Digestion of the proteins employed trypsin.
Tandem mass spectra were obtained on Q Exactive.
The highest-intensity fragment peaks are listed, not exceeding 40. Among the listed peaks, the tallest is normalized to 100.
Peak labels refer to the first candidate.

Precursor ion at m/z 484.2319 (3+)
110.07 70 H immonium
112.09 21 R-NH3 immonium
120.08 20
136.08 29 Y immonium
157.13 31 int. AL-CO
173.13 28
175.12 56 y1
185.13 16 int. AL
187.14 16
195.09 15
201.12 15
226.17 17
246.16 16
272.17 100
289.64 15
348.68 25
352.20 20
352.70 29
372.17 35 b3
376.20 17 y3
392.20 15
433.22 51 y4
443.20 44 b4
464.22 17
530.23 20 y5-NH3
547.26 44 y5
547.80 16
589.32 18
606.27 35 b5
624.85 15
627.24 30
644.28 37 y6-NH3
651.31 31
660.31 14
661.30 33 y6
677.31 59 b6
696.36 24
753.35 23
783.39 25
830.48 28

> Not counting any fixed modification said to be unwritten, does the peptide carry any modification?
No, nothing to report.

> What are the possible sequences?
AYHAYALNNGSNR
Match probability: 99%

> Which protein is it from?
FAD-dependent dehydrogenase putative signal peptide (FRAAL4295, Q0RHT6), residues 408 to 420.

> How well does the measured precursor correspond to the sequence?
Taking 484.2323 as the calculated m/z, the error equals -0.7 ppm.

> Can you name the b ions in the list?
b3, b4, b5 and b6.

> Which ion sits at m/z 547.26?
m/z 547.26 is identified as y5, representing the last 5 residues (NGSNR), charge 1+.